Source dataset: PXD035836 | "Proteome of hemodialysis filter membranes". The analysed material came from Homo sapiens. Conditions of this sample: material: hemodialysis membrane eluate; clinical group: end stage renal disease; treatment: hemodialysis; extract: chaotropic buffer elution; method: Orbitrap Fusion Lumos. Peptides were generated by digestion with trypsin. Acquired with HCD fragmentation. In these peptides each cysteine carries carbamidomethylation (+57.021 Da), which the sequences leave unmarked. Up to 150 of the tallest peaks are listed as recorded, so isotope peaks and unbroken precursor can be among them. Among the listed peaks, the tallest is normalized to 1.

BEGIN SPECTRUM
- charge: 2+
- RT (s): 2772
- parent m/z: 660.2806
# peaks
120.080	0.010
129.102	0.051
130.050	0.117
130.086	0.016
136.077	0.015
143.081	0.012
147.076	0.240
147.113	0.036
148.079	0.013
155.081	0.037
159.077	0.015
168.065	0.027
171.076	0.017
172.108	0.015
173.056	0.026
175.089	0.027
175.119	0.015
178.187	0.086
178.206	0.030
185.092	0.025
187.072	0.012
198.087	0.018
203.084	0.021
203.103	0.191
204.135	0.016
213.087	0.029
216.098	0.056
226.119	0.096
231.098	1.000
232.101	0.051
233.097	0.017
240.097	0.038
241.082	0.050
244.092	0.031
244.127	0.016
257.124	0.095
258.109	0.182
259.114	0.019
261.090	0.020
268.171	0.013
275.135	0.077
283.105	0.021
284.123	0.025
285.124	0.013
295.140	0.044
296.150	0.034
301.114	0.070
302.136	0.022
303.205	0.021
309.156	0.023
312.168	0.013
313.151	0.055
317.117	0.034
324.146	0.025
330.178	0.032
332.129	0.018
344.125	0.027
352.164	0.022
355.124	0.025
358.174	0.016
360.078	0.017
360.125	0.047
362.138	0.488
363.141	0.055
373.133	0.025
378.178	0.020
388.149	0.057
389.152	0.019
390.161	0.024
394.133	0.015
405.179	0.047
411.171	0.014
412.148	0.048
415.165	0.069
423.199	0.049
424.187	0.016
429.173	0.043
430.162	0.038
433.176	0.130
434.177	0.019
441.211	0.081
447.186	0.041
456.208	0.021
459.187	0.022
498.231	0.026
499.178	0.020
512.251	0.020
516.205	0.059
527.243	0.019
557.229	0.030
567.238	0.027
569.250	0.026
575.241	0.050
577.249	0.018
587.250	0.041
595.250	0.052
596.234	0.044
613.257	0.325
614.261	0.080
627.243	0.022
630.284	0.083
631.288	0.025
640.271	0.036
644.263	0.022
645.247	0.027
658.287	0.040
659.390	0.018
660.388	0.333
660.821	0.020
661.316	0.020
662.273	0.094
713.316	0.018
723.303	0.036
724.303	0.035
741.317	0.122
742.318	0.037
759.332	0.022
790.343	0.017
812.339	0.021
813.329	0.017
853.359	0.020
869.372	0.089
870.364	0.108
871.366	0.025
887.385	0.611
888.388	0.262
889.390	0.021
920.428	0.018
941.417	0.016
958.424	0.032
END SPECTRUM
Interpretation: TEMAPGASQGDQQ (prob. 99%)
PTMs: none
Molecular formula: C51H82N16O23S
Calculated monoisotopic mass: 1318.5459 Da
Mass error: +0.5 ppm
Bonds covered: 10 of 12
Protein: CKLF-like MARVEL transmembrane domain-containing protein 5 (CMTM5, Q96DZ9)
Taxon: Homo sapiens
Measured neutral mass: 1318.547 Da
Stretches of unproven order: T1-E2, P5-G6
Assigned peaks: 130.050 [y1-17] | 147.076 [y1] | 148.079 [y1 M+1] | 155.081 [int(PG)] | 159.077 [int(AS)] | 173.056 [int(GD)] | 175.089 [int(MA-28)] | 198.087 [int(SQ-18)] | 203.084 [int(MA)] | 203.103 [a2] | 213.087 [b2-18] | 216.098 [int(SQ)] | 226.119 [int(APG)] | 231.098 [b2] | 232.101 [b2 M+1] | 233.097 [int(EM-28)] | 244.092 [int(DQ)] | 257.124 [y2-18] | 258.109 [y2-17] | 259.114 [y2-17 M+1] | 261.090 [int(EM)] | 275.135 [y2] | 301.114 [int(QGD)] | 313.151 [int(PGAS)] | 332.129 [int(EMA)] | 344.125 [b3-18] | 362.138 [b3] | 363.141 [b3 M+1] | 373.133 [y3-17] | 388.149 [int(SQGD)] | 389.152 [int(SQGD) M+1] | 390.161 [y3] | 405.179 [a4] | 415.165 [b4-18] | 429.173 [y4-18] | 430.162 [y4-17] | 433.176 [b4] | 434.177 [b4 M+1] | 441.211 [int(PGASQ)] | 447.186 [y4] | 498.231 [int(PGASQG)] | 557.229 [y5-18] | 575.241 [y5] | 587.250 [b6] | 640.271 [b7-18] | 644.263 [y6-18] | 645.247 [y6-17] | 658.287 [b7] | 662.273 [y6] | 869.372 [y9-18] | 870.364 [y9-17] | 871.366 [y9-17 M+1] | 887.385 [y9] | 888.388 [y9 M+1] | 889.390 [y9 M+2] | 958.424 [y10]